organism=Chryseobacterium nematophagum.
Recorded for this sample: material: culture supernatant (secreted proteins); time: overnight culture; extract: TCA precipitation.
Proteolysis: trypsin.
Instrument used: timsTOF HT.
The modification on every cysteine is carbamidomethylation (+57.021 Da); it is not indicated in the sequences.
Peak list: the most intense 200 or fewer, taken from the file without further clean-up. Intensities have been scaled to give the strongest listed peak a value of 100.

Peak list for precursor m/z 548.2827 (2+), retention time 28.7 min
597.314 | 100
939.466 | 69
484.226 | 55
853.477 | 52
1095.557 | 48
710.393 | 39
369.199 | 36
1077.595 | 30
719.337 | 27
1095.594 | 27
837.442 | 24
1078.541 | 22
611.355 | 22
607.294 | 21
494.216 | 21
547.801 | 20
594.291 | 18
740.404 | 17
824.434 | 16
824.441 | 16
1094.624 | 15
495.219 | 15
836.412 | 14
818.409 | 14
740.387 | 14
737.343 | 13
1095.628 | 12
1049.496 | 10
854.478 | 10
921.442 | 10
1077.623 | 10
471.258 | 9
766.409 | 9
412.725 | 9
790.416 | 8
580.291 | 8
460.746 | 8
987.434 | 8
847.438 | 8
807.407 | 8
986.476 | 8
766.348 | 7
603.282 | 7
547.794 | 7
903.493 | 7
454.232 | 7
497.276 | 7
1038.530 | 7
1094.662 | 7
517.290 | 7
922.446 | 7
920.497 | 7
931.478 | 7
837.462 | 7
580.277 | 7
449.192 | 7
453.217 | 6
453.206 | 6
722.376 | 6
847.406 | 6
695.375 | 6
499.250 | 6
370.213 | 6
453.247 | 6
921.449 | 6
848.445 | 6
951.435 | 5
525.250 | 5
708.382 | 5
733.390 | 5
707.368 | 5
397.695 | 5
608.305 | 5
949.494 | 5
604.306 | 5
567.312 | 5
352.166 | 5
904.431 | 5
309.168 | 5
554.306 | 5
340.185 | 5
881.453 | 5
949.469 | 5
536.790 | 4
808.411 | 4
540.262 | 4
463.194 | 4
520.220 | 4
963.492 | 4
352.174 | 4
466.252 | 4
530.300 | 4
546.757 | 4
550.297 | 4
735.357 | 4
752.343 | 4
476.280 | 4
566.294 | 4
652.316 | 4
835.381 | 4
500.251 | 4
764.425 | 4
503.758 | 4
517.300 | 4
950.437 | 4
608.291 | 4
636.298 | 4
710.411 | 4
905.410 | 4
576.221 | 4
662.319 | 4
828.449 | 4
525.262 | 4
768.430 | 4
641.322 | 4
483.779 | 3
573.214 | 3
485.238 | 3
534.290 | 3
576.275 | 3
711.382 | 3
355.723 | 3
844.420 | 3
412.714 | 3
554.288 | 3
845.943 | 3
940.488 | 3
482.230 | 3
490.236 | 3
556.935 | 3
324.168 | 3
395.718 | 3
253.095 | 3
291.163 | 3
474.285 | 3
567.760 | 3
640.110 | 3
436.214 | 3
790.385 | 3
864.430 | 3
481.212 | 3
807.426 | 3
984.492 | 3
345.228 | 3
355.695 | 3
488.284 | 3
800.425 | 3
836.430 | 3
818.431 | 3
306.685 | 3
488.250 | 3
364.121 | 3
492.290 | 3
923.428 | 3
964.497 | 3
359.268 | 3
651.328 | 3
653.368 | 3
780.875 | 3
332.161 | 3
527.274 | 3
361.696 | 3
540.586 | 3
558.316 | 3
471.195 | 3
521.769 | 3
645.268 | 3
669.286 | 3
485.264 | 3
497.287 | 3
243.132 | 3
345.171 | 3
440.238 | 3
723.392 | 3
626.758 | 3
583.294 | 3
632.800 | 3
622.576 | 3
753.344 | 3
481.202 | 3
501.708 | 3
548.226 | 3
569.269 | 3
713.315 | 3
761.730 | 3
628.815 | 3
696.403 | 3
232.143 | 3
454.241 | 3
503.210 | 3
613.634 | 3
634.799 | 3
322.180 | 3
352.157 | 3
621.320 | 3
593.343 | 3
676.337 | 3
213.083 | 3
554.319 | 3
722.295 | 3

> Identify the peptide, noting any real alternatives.
GVDNLLN[Deamidated]HGR
Assignment confidence: 99%

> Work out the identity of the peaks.
y2 232.14; y3-NH3 352.17; y3 369.20; y7^2+ 412.73; a5 471.26; b5-NH3 482.23; y4 484.23; b5 499.25; b5 13C 500.25; y5-NH3 580.28; y5 597.31; y6 710.39; y7-NH3 807.41; y7-NH3 13C 808.41; y7 824.44; a8 836.43; b8 864.43; b9 921.44; y8-H2O 921.45; y8-H2O 13C 922.45; y8 939.47; y9 1038.53; precursor 1095.56

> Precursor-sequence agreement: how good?
Against the calculated m/z of 548.2807, the error is +3.6 ppm.

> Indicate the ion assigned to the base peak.
Assignment for m/z 597.314: y5, i.e. the last 5 residues (LNHGR), charge 1+.